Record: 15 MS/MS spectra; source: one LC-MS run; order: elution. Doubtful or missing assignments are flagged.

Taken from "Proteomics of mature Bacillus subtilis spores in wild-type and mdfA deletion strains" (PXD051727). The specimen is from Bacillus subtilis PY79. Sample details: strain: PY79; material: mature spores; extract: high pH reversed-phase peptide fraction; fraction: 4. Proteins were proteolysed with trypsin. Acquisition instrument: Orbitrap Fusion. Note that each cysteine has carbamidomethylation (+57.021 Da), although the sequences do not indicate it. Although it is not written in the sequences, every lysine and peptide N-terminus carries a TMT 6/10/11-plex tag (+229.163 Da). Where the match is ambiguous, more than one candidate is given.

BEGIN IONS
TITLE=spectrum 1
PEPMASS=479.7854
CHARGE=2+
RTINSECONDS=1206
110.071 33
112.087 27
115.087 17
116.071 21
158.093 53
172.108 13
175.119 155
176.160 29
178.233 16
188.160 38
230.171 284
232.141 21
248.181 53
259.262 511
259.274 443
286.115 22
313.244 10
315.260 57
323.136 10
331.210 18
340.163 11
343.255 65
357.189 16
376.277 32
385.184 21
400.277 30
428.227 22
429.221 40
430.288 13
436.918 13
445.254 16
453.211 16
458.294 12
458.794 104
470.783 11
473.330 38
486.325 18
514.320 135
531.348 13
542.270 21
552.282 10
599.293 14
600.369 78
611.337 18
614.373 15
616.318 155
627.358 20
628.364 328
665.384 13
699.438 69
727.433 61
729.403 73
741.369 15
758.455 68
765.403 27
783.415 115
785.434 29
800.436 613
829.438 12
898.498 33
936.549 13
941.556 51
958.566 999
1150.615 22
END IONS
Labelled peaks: 112.087 immonium R-17, 158.093 y1-17, 175.119 y1, 230.171 intact tag, 232.141 y2, 286.115 internal GNN, 315.260 a1, 331.210 y3, 343.255 b1, 385.184 internal GNNV, 400.277 b2, 428.227 y4-17, 445.254 y4, 470.783 parent-18^2, 486.325 a3, 514.320 b3, 542.270 y5-17, 599.293 y6-17, 600.369 a4, 611.337 b4-17, 616.318 y6, 628.364 b4, 699.438 a5, 727.433 b5, 958.566 parent
ID: IGNNVGR, secure
Theoretical neutral mass: 957.5559 Da
Intensity explained: 51%

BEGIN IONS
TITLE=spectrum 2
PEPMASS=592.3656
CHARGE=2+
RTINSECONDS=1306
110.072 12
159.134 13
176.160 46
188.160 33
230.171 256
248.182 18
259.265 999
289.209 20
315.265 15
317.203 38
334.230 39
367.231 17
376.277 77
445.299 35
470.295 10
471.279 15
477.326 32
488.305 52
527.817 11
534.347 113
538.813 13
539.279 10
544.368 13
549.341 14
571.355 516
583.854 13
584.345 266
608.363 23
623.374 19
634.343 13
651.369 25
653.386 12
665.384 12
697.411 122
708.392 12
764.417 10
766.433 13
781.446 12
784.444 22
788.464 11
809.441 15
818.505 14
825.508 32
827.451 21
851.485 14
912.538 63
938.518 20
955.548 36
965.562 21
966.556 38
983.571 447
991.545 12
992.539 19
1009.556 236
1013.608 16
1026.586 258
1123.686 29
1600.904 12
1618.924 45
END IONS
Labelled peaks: 110.072 immonium H, 230.171 intact tag, 367.231 b1, 376.277 y1, 583.854 parent-17^2
ID: HLEAGAK, uncertain; else HIEAGAK, outside chance

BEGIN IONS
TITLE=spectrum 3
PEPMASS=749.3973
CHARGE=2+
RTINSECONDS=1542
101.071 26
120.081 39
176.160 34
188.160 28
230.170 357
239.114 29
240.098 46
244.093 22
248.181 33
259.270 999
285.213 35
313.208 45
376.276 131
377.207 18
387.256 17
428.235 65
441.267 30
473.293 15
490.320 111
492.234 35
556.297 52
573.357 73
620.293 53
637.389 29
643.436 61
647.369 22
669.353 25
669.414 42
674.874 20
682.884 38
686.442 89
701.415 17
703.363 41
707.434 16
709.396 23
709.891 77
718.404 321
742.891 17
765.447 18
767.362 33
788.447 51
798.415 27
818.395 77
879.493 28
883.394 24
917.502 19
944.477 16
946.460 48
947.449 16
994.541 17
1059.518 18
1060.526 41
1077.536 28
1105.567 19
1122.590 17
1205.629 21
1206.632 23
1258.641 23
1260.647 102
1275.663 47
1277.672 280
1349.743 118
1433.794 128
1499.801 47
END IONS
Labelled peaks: 101.071 immonium Q, 120.081 immonium F, 230.170 intact tag, 376.276 y1, 377.207 b1, 441.267 b2-64, 473.293 y2-17, 490.320 y2, 637.389 y3, 669.353 b4-64, 765.447 y4, 879.493 y5, 944.477 b6-64
ID: M(+15.99)QNNQFNK, probable
Theoretical neutral mass: 1496.7811 Da
Intensity explained: 19%

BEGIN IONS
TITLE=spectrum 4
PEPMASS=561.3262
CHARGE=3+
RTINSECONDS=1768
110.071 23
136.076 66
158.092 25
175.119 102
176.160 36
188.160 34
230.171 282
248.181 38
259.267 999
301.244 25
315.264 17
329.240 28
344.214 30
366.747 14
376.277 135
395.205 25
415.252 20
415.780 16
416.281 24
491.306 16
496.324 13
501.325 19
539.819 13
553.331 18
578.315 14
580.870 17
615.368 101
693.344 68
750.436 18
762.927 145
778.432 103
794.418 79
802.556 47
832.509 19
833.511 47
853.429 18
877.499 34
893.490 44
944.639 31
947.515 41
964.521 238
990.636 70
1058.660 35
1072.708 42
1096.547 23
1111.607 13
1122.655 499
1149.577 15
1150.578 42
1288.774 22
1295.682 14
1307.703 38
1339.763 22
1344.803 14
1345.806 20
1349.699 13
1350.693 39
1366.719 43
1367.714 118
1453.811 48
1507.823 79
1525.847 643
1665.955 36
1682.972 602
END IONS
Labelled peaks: 136.076 immonium Y, 158.092 y1-17, 175.119 y1, 230.171 intact tag, 395.205 y3, 415.780 b4^2, 1344.803 b9, 1345.806 b9 M+1
ID: KSGVIQSEGYR, probable
Theoretical neutral mass: 1680.9565 Da
Intensity explained: 10%

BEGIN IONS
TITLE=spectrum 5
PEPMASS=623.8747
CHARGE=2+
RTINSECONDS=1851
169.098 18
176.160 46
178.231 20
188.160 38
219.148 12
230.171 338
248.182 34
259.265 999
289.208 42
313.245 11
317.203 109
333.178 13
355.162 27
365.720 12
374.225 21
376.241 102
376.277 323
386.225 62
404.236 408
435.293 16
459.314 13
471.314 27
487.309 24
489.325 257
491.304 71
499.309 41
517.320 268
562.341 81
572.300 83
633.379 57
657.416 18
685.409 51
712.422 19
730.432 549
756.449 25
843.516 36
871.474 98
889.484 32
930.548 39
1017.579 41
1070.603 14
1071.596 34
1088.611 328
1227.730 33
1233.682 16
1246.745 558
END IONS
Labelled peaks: 169.098 internal PA, 230.171 intact tag, 289.208 a1, 317.203 b1, 355.162 internal PAAD, 365.720 y5^2, 376.241 a2, 376.277 y1, 386.225 b2-18, 404.236 b2, 489.325 a3, 491.304 y2, 499.309 b3-18, 517.320 b3, 562.341 y3, 633.379 y4, 657.416 a5, 685.409 b5, 712.422 y5-18, 730.432 y5, 756.449 b6, 843.516 y6, 871.474 b7, 930.548 y7, 1246.745 parent
ID: SSIPAADK, secure
Theoretical neutral mass: 1245.7334 Da
Intensity explained: 66%

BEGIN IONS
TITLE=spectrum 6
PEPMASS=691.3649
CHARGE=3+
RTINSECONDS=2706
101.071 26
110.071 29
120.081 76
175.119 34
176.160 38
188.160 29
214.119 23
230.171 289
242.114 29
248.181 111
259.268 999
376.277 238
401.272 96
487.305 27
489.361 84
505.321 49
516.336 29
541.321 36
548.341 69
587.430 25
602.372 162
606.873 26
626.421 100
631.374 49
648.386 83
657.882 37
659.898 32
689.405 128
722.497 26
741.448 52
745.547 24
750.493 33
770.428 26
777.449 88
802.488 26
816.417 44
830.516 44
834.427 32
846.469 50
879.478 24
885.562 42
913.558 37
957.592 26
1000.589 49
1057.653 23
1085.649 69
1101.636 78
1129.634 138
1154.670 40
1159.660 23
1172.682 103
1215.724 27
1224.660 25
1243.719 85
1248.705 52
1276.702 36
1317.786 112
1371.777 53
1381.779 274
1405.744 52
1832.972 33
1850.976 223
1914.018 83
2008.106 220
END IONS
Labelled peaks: 120.081 immonium F, 230.171 intact tag, 376.277 y1, 516.336 y3-64, 587.430 b1, 722.497 a2, 750.493 b2, 879.478 y6-64, 885.562 a3, 913.558 b3, 1000.589 b4, 1101.636 a5, 1129.634 b5, 1248.705 a6, 1276.702 b6, 1405.744 b7
ID: KYYSEFESGM(+15.99)K, probable
Theoretical neutral mass: 2071.0905 Da
Intensity explained: 23%

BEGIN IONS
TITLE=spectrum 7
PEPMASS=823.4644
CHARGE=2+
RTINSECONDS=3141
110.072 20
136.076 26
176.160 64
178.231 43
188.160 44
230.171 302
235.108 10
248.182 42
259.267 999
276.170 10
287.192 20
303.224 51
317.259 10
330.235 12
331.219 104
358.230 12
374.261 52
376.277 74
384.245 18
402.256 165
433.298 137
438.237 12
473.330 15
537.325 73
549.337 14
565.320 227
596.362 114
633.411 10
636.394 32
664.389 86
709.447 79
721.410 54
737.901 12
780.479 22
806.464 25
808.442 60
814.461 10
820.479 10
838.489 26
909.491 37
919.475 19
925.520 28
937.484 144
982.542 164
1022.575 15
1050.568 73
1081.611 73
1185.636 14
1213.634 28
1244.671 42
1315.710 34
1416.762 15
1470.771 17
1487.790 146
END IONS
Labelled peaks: 136.076 immonium Y, 230.171 intact tag, 235.108 internal AY, 303.224 a1, 331.219 b1, 374.261 a2, 376.277 y1, 384.245 b2-18, 402.256 b2, 433.298 y2, 537.325 a3, 565.320 b3, 596.362 y3, 636.394 a4, 664.389 b4, 709.447 y4, 721.410 b5, 808.442 b6, 814.461 parent-18^2, 820.479 y5-18, 838.489 y5, 909.491 a7, 919.475 b7-18, 925.520 y6, 937.484 b7, 982.542 y7, 1022.575 a8, 1050.568 b8, 1081.611 y8, 1185.636 a9, 1213.634 b9, 1244.671 y9, 1315.710 y10
ID: TAYVGSELYGK, secure
Theoretical neutral mass: 1644.9129 Da
Intensity explained: 60%

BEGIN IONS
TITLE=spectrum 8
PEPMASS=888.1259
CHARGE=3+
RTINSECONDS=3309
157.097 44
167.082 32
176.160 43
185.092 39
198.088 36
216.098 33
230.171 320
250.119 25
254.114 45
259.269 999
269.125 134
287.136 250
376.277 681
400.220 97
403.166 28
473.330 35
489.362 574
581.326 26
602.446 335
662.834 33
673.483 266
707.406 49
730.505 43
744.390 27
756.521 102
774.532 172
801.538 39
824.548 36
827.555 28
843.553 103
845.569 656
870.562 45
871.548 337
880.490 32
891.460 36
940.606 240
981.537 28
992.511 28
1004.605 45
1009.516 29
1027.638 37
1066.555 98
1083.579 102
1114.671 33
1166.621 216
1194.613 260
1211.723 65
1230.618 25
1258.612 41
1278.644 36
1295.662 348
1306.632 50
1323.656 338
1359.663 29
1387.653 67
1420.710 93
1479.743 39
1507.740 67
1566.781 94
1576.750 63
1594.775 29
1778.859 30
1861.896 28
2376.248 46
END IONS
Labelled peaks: 230.171 intact tag, 269.125 internal TGQ-18, 287.136 internal TGQ, 376.277 y1, 403.166 internal PSM(+15.99)A, 489.362 y2, 581.326 y9-17^2, 602.446 y3, 673.483 y4, 756.521 y5-64, 843.553 y6-64, 940.606 y7-64, 992.511 y16-17^2, 1004.605 y7, 1027.638 y8-64, 1066.555 b7-64, 1114.671 y9-64, 1194.613 b8-64, 1211.723 y10-64, 1230.618 a8, 1258.612 b8, 1323.656 b9-64, 1359.663 a9, 1387.653 b9, 1420.710 b10-64, 1507.740 b11-64, 1594.775 b12-64, 1778.859 b14-64
ID: M(+15.99)REYFTGQEPSSPSM(+15.99)ALLK, probable
Theoretical neutral mass: 2661.3548 Da
Intensity explained: 52%

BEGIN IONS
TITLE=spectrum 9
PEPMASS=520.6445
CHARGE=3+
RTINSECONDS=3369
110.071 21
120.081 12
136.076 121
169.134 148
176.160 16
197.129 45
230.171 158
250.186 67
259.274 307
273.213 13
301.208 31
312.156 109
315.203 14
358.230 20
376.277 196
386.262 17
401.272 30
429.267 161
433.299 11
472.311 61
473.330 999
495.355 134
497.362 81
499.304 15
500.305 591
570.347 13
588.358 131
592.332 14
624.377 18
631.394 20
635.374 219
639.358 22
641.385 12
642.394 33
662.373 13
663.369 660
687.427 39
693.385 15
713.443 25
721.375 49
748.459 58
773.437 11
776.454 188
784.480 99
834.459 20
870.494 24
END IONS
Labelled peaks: 136.076 immonium Y, 169.134 internal PV-28, 197.129 internal PV, 230.171 intact tag, 273.213 a1, 301.208 b1, 312.156 internal PVD, 358.230 b2, 376.277 y1, 401.272 a3, 429.267 b3, 472.311 a4, 473.330 y2, 500.305 b4, 570.347 y3-18, 588.358 y3, 635.374 a5, 663.369 b5, 687.427 y4, 748.459 a6, 776.454 b6, 784.480 y5
ID: AGAAYLPVDPK, secure
Theoretical neutral mass: 1558.9125 Da
Intensity explained: 81%

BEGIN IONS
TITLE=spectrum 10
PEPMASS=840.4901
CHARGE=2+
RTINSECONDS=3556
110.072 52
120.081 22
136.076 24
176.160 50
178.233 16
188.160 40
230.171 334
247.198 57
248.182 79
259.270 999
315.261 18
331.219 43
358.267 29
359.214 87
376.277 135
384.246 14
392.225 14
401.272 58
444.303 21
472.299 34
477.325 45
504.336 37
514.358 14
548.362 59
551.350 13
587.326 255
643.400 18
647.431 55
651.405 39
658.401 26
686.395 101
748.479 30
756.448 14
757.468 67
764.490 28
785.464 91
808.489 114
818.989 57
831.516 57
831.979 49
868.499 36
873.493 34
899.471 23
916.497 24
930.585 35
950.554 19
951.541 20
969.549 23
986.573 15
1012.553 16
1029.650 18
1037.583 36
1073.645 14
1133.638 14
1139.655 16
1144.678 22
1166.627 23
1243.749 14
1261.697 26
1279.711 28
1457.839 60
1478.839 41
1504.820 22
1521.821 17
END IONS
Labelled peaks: 230.171 intact tag, 331.219 a1, 358.267 y1-18, 359.214 b1, 376.277 y1, 444.303 a2, 472.299 b2, 477.325 y2, 548.362 y3, 587.326 b3, 647.431 y4, 658.401 a4, 686.395 b4, 748.479 y5, 757.468 a5, 785.464 b5, 808.489 parent-64^2, 831.516 y6-64, 831.979 parent-17^2, 868.499 b6-64, 930.585 y7-64, 969.549 b7-64, 1029.650 y8-64, 1139.655 b9-64, 1144.678 y9-64
ID: EIDVVM(+15.99)TVATK, secure
Theoretical neutral mass: 1678.9581 Da
Intensity explained: 46%

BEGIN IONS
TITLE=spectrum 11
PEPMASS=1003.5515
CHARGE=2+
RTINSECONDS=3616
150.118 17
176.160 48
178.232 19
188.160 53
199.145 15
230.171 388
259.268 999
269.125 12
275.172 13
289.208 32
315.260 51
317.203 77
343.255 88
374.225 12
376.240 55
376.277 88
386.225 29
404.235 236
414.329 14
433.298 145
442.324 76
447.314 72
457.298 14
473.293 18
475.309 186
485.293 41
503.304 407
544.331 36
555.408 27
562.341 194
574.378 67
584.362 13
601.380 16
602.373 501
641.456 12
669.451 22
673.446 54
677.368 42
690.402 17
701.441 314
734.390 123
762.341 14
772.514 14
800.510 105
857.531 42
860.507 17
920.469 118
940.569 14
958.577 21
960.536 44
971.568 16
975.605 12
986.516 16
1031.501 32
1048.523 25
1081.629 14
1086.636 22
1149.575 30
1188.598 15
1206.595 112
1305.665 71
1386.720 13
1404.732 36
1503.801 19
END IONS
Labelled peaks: 199.145 internal VV, 230.171 intact tag, 289.208 a1, 317.203 b1, 376.240 a2, 376.277 y1, 386.225 b2-18, 404.235 b2, 433.298 y2, 475.309 a3, 485.293 b3-18, 503.304 b3, 544.331 y3-18, 562.341 y3, 574.378 a4, 584.362 b4-18, 602.373 b4, 673.446 a5, 677.368 y4, 701.441 b5, 734.390 y5, 772.514 a6, 800.510 b6, 857.531 b7, 920.469 y6, 940.569 b8-18, 958.577 b8, 1031.501 y7-17, 1048.523 y7, 1086.636 b9, 1149.575 y8, 1188.598 y9-18, 1206.595 y9, 1305.665 y10, 1386.720 y11-18, 1404.732 y11, 1503.801 y12
ID: SSVVVVGTQWGDEGK, secure
Theoretical neutral mass: 2005.0886 Da
Intensity explained: 68%

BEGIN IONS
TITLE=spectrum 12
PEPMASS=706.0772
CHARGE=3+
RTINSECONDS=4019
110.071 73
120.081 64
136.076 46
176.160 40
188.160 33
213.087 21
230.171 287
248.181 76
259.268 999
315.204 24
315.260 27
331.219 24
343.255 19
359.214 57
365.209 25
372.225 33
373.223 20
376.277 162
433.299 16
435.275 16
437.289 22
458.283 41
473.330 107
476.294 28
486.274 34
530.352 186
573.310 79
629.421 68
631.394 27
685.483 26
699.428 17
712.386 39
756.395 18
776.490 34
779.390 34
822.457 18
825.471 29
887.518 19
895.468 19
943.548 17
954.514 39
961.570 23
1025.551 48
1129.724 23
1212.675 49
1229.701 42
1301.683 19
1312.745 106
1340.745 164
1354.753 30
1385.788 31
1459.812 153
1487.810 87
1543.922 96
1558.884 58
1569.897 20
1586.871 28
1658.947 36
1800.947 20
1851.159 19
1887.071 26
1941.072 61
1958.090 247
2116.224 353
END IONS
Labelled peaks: 120.081 immonium F, 230.171 intact tag, 331.219 a1, 359.214 b1, 376.277 y1, 458.283 b2, 473.330 y2, 530.352 y3, 629.421 y4, 776.490 y5, 887.518 y6-17, 961.570 y7, 1543.922 y12
ID: EVNRIEALGQFVGPK at M+1, probable
Theoretical neutral mass: 2114.2254 Da
Intensity explained: 25%

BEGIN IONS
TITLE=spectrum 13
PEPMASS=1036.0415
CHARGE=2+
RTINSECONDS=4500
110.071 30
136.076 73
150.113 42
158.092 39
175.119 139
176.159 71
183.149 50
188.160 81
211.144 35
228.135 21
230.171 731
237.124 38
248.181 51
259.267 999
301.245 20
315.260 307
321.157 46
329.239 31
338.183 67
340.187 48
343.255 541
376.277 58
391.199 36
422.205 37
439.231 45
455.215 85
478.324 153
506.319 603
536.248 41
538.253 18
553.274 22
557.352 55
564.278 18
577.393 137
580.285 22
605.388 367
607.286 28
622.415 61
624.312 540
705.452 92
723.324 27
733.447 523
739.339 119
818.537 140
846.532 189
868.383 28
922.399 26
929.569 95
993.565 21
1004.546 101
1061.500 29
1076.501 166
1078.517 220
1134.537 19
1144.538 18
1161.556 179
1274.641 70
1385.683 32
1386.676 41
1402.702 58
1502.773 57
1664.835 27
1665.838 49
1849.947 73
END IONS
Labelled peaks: 136.076 immonium Y, 158.092 y1-17, 175.119 y1, 183.149 internal PL-28, 211.144 internal PL, 228.135 internal VQ, 230.171 intact tag, 315.260 a1, 321.157 y2-17, 338.183 y2, 340.187 internal PLE, 343.255 b1, 391.199 internal YVQ, 422.205 y3-17, 439.231 y3, 455.215 internal PLED, 478.324 a2, 506.319 b2, 536.248 y4-17, 553.274 y4, 577.393 a3, 605.388 b3, 607.286 y5-17, 624.312 y5, 705.452 a4, 733.447 b4, 739.339 y6, 818.537 a5, 846.532 b5, 868.383 y7, 929.569 b6-64, 993.565 b6, 1061.500 y9-17, 1078.517 y9, 1161.556 y10-64, 1274.641 y11-64, 1402.702 y12-64, 1664.835 y14-64, 1665.838 y14-64 M+1
ID: LYVQIM(+15.99)PLEDANTYR, secure
Theoretical neutral mass: 2070.0659 Da
Intensity explained: 74%

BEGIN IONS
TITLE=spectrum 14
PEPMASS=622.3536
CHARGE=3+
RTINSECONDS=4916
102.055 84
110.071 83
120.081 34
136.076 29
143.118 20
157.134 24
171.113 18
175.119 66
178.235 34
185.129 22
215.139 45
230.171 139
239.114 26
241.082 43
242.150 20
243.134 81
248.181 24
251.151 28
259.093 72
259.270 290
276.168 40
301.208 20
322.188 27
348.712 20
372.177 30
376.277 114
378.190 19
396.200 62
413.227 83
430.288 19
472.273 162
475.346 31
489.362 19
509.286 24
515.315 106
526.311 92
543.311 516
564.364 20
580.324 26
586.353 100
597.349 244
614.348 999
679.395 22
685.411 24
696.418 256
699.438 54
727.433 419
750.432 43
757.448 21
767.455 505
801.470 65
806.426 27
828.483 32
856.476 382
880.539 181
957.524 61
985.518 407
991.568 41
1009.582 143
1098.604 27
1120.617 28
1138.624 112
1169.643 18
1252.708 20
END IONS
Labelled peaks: 102.055 immonium E, 110.071 immonium H, 143.118 internal AV-28, 157.134 internal AL-28, 171.113 internal AV, 175.119 y1, 185.129 internal AL, 215.139 internal LE-28, 230.171 intact tag, 239.114 internal HT, 241.082 internal EE-18, 242.150 internal AVA, 243.134 internal LE, 251.151 internal LH, 259.093 internal EE, 276.168 y2, 301.208 b1, 322.188 internal ALH, 348.712 y6^2, 372.177 internal LEE, 396.200 y3-17, 413.227 y3, 472.273 b3, 509.286 y4-17, 515.315 a4, 526.311 y4, 543.311 b4, 580.324 y5-17, 586.353 a5, 597.349 y5, 614.348 b5, 679.395 y6-17, 696.418 y6, 699.438 a6, 727.433 b6, 750.432 y7-17, 767.455 y7, 828.483 a7, 856.476 b7, 880.539 y8, 957.524 a8, 985.518 b8, 991.568 y9-18, 1009.582 y9, 1098.604 b9, 1120.617 y10-18, 1138.624 y10, 1169.643 b10
ID: AGNAALEEIAVALHTR, secure
Theoretical neutral mass: 1864.0370 Da
Intensity explained: 88%

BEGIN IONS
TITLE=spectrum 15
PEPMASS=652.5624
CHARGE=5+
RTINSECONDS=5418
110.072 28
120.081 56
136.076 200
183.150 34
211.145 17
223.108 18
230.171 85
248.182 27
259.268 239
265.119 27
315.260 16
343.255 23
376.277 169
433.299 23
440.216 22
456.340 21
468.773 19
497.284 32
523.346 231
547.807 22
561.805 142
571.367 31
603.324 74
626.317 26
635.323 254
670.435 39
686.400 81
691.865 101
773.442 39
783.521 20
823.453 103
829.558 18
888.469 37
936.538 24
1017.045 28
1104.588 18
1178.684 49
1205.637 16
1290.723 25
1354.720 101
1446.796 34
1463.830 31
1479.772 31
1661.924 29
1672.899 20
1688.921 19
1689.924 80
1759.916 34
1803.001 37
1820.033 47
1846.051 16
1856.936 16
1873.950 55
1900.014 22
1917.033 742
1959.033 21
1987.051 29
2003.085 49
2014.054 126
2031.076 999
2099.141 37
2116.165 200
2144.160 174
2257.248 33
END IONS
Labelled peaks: 120.081 immonium F, 136.076 immonium Y, 230.171 intact tag, 315.260 a1, 343.255 b1, 376.277 y1, 523.346 y2, 773.442 y4, 829.558 b3, 888.469 y5, 1178.684 b6, 1446.796 b8-17, 1463.830 b8, 1661.924 a10, 1672.899 b10-17, 1689.924 b10, 1803.001 b11, 1900.014 b12-18, 2014.054 b13-18
ID: IKEAYDREPELDNLLLDSYFK, secure
Theoretical neutral mass: 3257.7792 Da
Intensity explained: 24%